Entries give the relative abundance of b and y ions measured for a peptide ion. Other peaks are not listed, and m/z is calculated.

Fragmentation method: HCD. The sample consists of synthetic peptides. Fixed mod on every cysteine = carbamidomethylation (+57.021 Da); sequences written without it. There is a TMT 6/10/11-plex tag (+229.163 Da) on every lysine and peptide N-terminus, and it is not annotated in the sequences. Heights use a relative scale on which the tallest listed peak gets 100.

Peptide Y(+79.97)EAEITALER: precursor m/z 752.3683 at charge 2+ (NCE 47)
175.119=100 y1, 802.322=55 b4, 602.242=34 b2, 673.280=33 b3, 473.200=27 b1, 304.162=13 y2, 488.283=11 y4, 702.414=9 y6
417.246=8 y3, 589.330=8 y5, 915.406=8 b5, 902.494=4 y8, 831.457=2 y7, 1031.537=2 y9, 1329.618=1 b9

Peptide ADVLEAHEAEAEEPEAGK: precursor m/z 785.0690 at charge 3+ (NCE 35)
730.430=100 y5, 828.466=86 b6, 757.429=69 b5, 547.788=64 b8++, 376.276=49 y1, 483.266=38 b7++, 647.827=38 b10++, 583.306=34 b9++
504.334=31 y3, 433.297=27 y2, 416.234=24 b2, 628.387=23 b4, 515.303=18 b3, 683.346=18 b11++, 1059.552=15 y8, 301.207=13 b1
859.472=13 y6, 988.515=13 y7, 633.377=12 y4, 747.867=11 b12++, 1259.632=9 y10, 965.525=6 b7, 1188.595=5 y9

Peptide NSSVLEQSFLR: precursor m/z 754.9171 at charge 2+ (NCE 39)
175.119=100 y1, 617.346=100 b4, 859.472=84 b6, 730.430=83 b5, 518.277=57 b3, 650.362=57 y5, 344.213=54 b1, 1165.621=41 y10
1074.563=30 b8, 431.245=28 b2, 892.489=28 y7, 987.531=27 b7, 1078.589=24 y9, 779.405=18 y6, 522.303=15 y4, 991.557=15 y8
288.203=13 y2, 435.271=11 y3, 1221.631=8 b9

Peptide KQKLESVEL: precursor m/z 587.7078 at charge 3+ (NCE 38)
701.455=100 b6++, 657.939=65 b5++, 132.102=61 y1, 358.247=52 b2++, 750.990=43 b7++, 815.511=39 b8++, 294.218=26 b1++, 536.876=26 b3++
261.145=13 y2, 593.418=13 b4++

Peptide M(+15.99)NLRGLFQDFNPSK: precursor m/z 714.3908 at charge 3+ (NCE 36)
560.361=100 y3, 821.472=38 y5, 376.276=25 y1, 674.403=23 y4, 660.850=22 b9++, 280.684=20 y3++, 463.308=20 y2, 882.983=11 y13++
936.499=9 y6, 791.406=8 b11++, 734.384=4 b10++, 825.962=3 y12++, 1064.557=3 y7, 1381.731=3 y10, 337.705=2 y4++, 380.720=2 b4++
491.249=2 b2, 539.307=2 b7++, 603.337=2 b8++, 604.333=2 b3, 769.420=2 y11++, 1211.626=2 y8, 1320.693=2 b9, 1764.959=2 y13
817.455=1 b5, 1581.805=1 b11

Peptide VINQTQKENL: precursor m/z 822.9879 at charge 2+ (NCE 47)
329.239=100 b1, 442.323=30 b2, 556.366=26 b3, 684.424=16 b4, 732.445=8 y4, 785.472=8 b5, 913.530=6 b6, 602.330=4 y8++
961.552=4 y6, 860.504=3 y5, 700.419=2 b8++, 1089.610=2 y7, 1203.653=2 y8